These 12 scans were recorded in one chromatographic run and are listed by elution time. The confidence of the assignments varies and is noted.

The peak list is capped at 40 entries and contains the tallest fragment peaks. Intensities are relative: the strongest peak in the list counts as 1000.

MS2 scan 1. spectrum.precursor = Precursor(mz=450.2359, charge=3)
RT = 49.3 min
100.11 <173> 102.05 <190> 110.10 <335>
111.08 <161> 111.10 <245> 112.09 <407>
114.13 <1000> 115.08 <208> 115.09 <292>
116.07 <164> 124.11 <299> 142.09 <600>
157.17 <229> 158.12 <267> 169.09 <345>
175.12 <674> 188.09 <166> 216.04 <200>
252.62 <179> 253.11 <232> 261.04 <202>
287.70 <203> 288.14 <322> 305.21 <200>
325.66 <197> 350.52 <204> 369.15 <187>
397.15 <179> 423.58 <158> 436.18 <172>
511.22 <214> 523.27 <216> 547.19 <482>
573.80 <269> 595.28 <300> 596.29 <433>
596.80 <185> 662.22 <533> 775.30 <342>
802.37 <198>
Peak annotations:
175.12,y1
547.19,y3
662.22,y4
775.30,y5
287.70,b2 2+
523.27,b5 2+
102.05,imm. E
112.09,imm. R-NH3
216.04,imm. Y(ph)
305.21,tag ion
Putative peptide: (+304.21)-LRIDY(+79.97)ER
How sure: near certain
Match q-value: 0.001; From protein: Desmoplakin (DSP, P15924); Residues: 1538-1544; Order taken from the database: L1-R2

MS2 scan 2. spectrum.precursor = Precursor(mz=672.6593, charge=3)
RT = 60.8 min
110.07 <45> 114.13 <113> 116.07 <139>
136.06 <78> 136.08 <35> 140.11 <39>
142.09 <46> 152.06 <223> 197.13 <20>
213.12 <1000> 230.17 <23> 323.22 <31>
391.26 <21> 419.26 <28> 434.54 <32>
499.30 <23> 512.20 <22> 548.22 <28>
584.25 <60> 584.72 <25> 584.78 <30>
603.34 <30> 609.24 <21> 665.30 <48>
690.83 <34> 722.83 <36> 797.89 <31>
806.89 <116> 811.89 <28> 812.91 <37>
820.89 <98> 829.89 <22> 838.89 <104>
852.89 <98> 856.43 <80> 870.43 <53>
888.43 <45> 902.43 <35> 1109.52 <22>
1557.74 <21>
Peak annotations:
116.07,y1
213.12,y2
419.26,b1
722.83,b9 2+
852.89,b11 2+
902.43,b12 2+
603.34,b3-CH4SO
665.30,b8-H2O 2+
391.26,a1
197.13,int. VP
136.08,imm. Y
Putative peptide: (+304.21)-NM(+15.99)TPY(+79.97)RSPPPYVPP
How sure: likely
Alternatives: (+304.21)-NM(+15.99)TPYRS(+79.97)PPPYVPP (long shot); (+304.21)-NM(+15.99)T(+79.97)PYRSPPPYVPP (long shot)
Positional isomers that this scan does not fully resolve.
From protein: Dystroglycan 1 (DAG1, Q14118); Residues: 882-895

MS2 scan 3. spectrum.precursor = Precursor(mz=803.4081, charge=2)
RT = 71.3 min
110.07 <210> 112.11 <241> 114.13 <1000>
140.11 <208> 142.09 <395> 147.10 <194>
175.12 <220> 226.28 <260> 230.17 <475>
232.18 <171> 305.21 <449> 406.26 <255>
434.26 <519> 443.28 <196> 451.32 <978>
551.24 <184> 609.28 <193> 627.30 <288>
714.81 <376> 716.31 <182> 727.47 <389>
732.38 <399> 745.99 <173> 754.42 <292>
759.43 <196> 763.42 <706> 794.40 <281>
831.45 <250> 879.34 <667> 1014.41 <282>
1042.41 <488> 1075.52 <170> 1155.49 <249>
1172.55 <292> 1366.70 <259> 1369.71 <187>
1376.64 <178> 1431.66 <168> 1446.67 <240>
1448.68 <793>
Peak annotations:
451.32,y1
727.47,y3
1172.55,y6
434.26,b1
879.34,b4
1042.41,b5
1155.49,b6
406.26,a1
1014.41,a5
754.42,precursor-H3PO4 2+
794.40,precursor-H2O 2+
305.21,tag ion
Putative peptide: (+304.21)-ESY(+79.97)DYLK(+304.21)
How sure: very likely
From protein: Vacuolar protein sorting-associated protein 29 (VPS29, Q9UBQ0); Residues: 44-50; Order taken from the database: S2-D4

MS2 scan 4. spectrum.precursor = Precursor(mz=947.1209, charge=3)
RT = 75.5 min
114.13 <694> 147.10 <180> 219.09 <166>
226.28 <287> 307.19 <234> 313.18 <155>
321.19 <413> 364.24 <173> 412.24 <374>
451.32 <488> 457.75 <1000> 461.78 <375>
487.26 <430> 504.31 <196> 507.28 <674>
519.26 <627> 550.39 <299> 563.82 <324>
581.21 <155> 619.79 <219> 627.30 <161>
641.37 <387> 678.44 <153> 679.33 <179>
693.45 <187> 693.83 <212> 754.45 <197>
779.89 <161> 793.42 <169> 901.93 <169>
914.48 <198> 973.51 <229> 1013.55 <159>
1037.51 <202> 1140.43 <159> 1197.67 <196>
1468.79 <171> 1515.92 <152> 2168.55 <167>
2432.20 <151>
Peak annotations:
451.32,y1
550.39,y2
793.42,y3
1037.51,y5
519.26,y5 2+
504.31,b2
641.37,b3
321.19,b3 2+
754.45,b4
914.48,b5
457.75,b5 2+
1013.55,b6
507.28,b6 2+
563.82,b7 2+
1197.67,b8
779.89,b11 2+
901.93,b13 2+
973.51,y5-CH4SO
487.26,y5-CH4SO 2+
Putative peptide: (+304.21)-QAHLC(+57.02)VLASNC(+57.02)DEPM(+15.99)Y(+79.97)VK(+304.21)
How sure: near certain
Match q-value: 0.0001; From protein: Small ribosomal subunit protein eS12 (RPS12, P25398); Residues: 46-63; Order taken from the database: Q1-A2, S9-C11, D12-E13, P14-M15

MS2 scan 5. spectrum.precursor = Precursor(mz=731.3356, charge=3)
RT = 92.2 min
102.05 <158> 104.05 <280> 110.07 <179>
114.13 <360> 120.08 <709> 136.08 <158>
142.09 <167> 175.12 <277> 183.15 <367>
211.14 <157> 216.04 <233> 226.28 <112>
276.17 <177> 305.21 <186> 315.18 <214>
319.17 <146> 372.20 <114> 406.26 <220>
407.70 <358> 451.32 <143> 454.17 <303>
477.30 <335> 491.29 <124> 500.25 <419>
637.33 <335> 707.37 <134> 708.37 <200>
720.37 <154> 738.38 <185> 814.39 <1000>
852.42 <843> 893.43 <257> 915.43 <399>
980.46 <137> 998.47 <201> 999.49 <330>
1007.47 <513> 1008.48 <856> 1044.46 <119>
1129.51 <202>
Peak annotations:
175.12,y1
276.17,y2
814.39,y6
407.70,y6 2+
915.43,y7
406.26,b1
477.30,b2
637.33,b3
738.38,b4
852.42,b5
999.49,b6
998.47,y8-CH4SO
1044.46,y8-H2O
1129.51,y9-CH4SO
720.37,b4-H2O
104.05,imm. M
120.08,imm. F
136.08,imm. Y
216.04,imm. Y(ph)
305.21,tag ion
Putative peptide: (+304.21)-TAC(+57.02)TNFMM(+15.99)TPY(+79.97)VVTR
How sure: very likely
Alternatives: (+304.21)-TAC(+57.02)TNFM(+15.99)MTPY(+79.97)VVTR (long shot)
Positional isomers that this scan does not fully resolve.
From protein: Mitogen-activated protein kinase 9 (MAPK9, P45984); Residues: 175-189; Order taken from the database: M7-M8, P10-V13

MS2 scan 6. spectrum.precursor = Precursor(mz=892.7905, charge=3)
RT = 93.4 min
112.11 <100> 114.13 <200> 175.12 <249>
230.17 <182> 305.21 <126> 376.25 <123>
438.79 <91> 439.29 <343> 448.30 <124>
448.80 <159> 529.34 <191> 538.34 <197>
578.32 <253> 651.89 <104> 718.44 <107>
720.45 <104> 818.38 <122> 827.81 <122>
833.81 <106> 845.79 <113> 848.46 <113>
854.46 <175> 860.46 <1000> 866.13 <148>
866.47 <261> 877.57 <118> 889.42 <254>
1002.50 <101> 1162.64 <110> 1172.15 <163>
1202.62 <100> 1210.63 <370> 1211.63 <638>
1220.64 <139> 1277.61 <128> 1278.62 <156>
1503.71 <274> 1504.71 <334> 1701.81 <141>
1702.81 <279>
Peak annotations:
175.12,y1
818.38,y6
889.42,y7
1002.50,y8
1277.61,y11
1503.71,y13
1701.81,y15
376.25,b1
877.57,b3-H3PO4
439.29,b3-H3PO4 2+
538.34,b5-H3PO4 2+
578.32,b5-H2O 2+
305.21,tag ion
1278.62,y11 M+1
1504.71,y13 M+1
1702.81,y15 M+1
Putative peptide: (+304.21)-AK(+304.21)S(+79.97)PTPESSTIASY(+79.97)VTLR
How sure: very likely
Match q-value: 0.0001; From protein: Pleckstrin homology domain-containing family A member 5 (PLEKHA5, Q9HAU0); Residues: 853-870; Order taken from the database: K2-S3, P4-T5, P6-E7, S8-T10, S13-L17

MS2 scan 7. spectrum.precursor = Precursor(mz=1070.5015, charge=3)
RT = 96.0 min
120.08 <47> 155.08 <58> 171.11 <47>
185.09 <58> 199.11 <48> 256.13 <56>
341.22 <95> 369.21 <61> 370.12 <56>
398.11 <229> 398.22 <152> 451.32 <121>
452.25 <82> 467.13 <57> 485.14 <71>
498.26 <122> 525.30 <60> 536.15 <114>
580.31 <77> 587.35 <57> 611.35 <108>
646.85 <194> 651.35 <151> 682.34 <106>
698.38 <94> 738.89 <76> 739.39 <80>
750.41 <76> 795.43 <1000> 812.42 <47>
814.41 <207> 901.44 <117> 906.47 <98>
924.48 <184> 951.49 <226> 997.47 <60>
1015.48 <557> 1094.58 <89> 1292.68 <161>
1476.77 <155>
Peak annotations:
451.32,y1
611.35,y2
698.38,y3
795.43,y4
398.22,y4 2+
924.48,y5
1094.58,y7
1292.68,y9
646.85,y9 2+
1476.77,y11
738.89,y11 2+
812.42,y12 2+
452.25,b1
580.31,b2
651.35,b3
814.41,b4
901.44,b5
1015.48,b6
906.47,y5-H2O
587.35,b3-CH4SO
750.41,b4-CH4SO
951.49,b6-CH4SO
997.47,b6-H2O
155.08,int. PG
171.11,int. GL
185.09,int. PS
199.11,int. PT
256.13,int. PTG
369.21,int. PTGL
398.11,int. PGY(+79.97)
485.14,int. PGY(+79.97)S
498.26,int. PTGLE
120.08,imm. F
739.39,y11 2+ M+1
Putative peptide: (+304.21)-M(+15.99)QAYSNPGY(+79.97)SSFPSPTGLEPSC(+57.02)K(+304.21)
How sure: likely
Alternatives: (+304.21)-M(+15.99)QAYSNPGYS(+79.97)SFPSPTGLEPSC(+57.02)K(+304.21) (long shot); (+304.21)-M(+15.99)QAYSNPGYSS(+79.97)FPSPTGLEPSC(+57.02)K(+304.21) (long shot)
Positional isomers that this scan does not fully resolve.
From protein: E3 ubiquitin-protein ligase rififylin (RFFL, Q8WZ73); Residues: 26-48

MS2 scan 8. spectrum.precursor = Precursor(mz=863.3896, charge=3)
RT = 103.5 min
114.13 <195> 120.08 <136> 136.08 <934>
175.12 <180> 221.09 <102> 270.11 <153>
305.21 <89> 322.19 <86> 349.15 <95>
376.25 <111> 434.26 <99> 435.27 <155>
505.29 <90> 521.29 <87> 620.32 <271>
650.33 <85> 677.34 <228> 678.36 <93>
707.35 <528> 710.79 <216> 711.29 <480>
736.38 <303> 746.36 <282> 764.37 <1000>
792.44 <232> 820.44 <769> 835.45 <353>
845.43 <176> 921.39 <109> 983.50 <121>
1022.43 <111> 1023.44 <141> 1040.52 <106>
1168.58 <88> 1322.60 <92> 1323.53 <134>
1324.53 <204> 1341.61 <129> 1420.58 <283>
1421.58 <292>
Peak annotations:
175.12,y1
322.19,y2
435.27,y3
678.36,y5
921.39,y6
1022.43,y7
1323.53,y10
1420.58,y11
710.79,y11 2+
434.26,b1
521.29,b2
650.33,b3
707.35,b4
820.44,b5
983.50,b6
1040.52,b7
1168.58,b8
792.44,a5
221.09,int. YG
270.11,int. PGD
349.15,int. YGQ
120.08,imm. F
136.08,imm. Y
305.21,tag ion
1023.44,y7 M+1
1324.53,y10 M+1
1421.58,y11 M+1
Putative peptide: (+304.21)-ESEGLYGQPGDETY(+79.97)QDIFR
How sure: near certain
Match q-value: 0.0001; From protein: Arf-GAP with coiled-coil, ANK repeat and PH domain-containing protein 2 (ACAP2, Q15057); Residues: 737-755; Order taken from the database: G10-E12, Q15-D16

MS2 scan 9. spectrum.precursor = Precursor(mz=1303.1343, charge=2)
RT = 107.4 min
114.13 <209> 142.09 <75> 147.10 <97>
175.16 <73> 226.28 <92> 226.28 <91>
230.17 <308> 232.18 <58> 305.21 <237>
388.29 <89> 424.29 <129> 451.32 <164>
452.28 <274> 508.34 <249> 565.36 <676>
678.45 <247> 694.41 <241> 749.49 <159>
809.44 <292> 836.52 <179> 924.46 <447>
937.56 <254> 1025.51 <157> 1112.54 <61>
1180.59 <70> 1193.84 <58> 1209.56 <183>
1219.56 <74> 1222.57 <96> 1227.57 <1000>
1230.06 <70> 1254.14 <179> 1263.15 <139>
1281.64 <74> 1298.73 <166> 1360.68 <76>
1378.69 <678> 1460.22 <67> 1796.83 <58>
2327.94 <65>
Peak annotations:
451.32,y1
508.34,y2
678.45,y4
749.49,y5
836.52,y6
937.56,y7
1180.59,y8
1281.64,y9
1378.69,y10
1796.83,y14
452.28,b1
565.36,b2
694.41,b3
809.44,b4
924.46,b5
1025.51,b6
1112.54,b7
1227.57,b8
1360.68,y10-H2O
1209.56,b8-H2O
424.29,a1
1254.14,precursor-H3PO4 2+
305.21,tag ion
Putative peptide: (+304.21)-FLEDDTSDPTY(+79.97)TSALGGK(+304.21)
How sure: near certain
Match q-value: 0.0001; From protein: Ephrin type-B receptor 2 (EPHB2, P29323); Residues: 770-787; Order taken from the database: L15-G16

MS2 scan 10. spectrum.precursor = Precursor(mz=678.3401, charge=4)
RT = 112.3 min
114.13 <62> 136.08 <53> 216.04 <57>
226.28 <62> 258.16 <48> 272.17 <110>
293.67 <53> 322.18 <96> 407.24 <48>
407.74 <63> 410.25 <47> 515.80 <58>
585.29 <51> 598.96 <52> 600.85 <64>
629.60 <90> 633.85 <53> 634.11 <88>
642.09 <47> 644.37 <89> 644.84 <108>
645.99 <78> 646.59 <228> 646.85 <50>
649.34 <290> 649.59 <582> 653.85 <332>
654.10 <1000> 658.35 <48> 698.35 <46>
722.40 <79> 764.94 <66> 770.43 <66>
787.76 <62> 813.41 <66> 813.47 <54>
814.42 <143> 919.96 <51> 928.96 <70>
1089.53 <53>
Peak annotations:
272.17,y2
258.16,y4 2+
293.67,y5 2+
322.18,y6 2+
813.47,y8
407.24,y8 2+
585.29,y10 2+
410.25,b5 2+
515.80,b8 2+
600.85,b10 2+
644.37,b11 2+
722.40,b13-H3PO4 2+
928.96,b16-H3PO4 2+
653.85,precursor-H3PO4 4+
136.08,imm. Y
216.04,imm. Y(ph)
654.10,precursor-H3PO4 4+ M+1
Putative peptide: (+304.21)-LSSARPGGLGSSS(+79.97)LY(+79.97)GLGASRPR
How sure: likely
Alternatives: (+304.21)-LSSARPGGLGSS(+79.97)SLY(+79.97)GLGASRPR (long shot); (+304.21)-LSSARPGGLGS(+79.97)SSLY(+79.97)GLGASRPR (long shot)
Positional isomers that this scan does not fully resolve.
From protein: Keratin, type II cytoskeletal 7 (KRT7, P08729); Residues: 26-48

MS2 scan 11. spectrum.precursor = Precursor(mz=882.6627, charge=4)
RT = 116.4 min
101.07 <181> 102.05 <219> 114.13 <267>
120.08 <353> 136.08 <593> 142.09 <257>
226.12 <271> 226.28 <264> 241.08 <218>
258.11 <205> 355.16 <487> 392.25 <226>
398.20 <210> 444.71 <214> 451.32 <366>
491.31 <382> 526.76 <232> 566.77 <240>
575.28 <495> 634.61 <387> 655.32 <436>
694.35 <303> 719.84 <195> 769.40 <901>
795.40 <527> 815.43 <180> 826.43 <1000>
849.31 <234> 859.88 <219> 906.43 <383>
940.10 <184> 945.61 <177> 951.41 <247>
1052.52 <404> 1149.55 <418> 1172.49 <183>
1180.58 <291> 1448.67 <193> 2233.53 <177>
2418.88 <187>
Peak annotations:
451.32,y1
694.35,y2
795.40,y3
398.20,y3 2+
1149.55,y6
575.28,y6 2+
392.25,b1
491.31,b2
769.40,b4
826.43,b5
1052.52,b7
1180.58,b8
906.43,y4-H2O
566.77,y6-NH3 2+
226.12,int. PQ
258.11,int. EQ
355.16,int. PEQ
101.07,imm. Q
102.05,imm. E
120.08,imm. F
136.08,imm. Y
Putative peptide: (+304.21)-SVYDGPEQEEYSTFVIDDPQETY(+79.97)K(+304.21)
How sure: very likely
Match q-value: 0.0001; From protein: Ras GTPase-activating protein 3 (RASA3, Q14644); Residues: 755-778; Order taken from the database: Y3-D4, P6-E7, E9-D18, P19-E21

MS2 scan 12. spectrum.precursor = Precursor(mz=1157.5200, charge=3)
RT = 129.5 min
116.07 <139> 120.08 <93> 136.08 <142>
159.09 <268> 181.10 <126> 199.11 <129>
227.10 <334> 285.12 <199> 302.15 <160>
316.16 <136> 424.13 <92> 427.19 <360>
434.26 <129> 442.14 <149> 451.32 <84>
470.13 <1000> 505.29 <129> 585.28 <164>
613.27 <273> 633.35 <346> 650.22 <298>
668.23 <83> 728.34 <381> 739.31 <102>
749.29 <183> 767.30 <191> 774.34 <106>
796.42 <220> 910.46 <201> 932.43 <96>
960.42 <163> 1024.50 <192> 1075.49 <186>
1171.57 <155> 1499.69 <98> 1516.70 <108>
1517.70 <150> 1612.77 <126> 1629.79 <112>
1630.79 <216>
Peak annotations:
116.07,y1
302.15,y2
728.34,y7
1075.49,y10
434.26,b1
505.29,b2
633.35,b3
796.42,b4
910.46,b5
1024.50,b6
1171.57,b7
1516.70,b11
1629.79,b12
613.27,y6-H2O
960.42,y9-H2O
181.10,int. PT-H2O
199.11,int. PT
227.10,int. PE
424.13,int. Y(+79.97)PT-H2O
427.19,int. PGSGQ
442.14,int. Y(+79.97)PT
470.13,int. PEY(+79.97)
668.23,int. PEY(+79.97)PT
767.30,int. PEY(+79.97)PTV
120.08,imm. F
136.08,imm. Y
159.09,imm. W
1517.70,b11 M+1
1630.79,b12 M+1
Putative peptide: (+304.21)-EAQYNNFSGNSLPEY(+79.97)PTVPSYPGSGQWP
How sure: likely
Alternatives: (+304.21)-EAQYNNFSGNSLPEYPT(+79.97)VPSYPGSGQWP (long shot)
Positional isomers that this scan does not fully resolve.
From protein: Secretory carrier-associated membrane protein 4 (SCAMP4, Q969E2); Residues: 202-229

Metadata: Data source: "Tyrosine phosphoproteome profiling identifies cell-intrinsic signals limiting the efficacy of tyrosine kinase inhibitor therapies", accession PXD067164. Organism: Homo sapiens. Urea lysis, reduction/alkylation, trypsin digestion, C18 desalting, TMTpro labelling and pooling, anti-phosphotyrosine (4G10, PT-66) immunoprecipitation plus Fe-NTA enrichment; 140-min C18 nanoLC gradient, DDA on Orbitrap Exploris 480. Recorded for this sample: material: cultured cancer cells; medium: RPMI-1640 with 10% FBS; extract: phosphotyrosine peptide immunoprecipitation then Fe-NTA enrichment. Proteolytic enzyme: trypsin. The peptide ions were fragmented by HCD; the mass spectrometer was Orbitrap Exploris 480.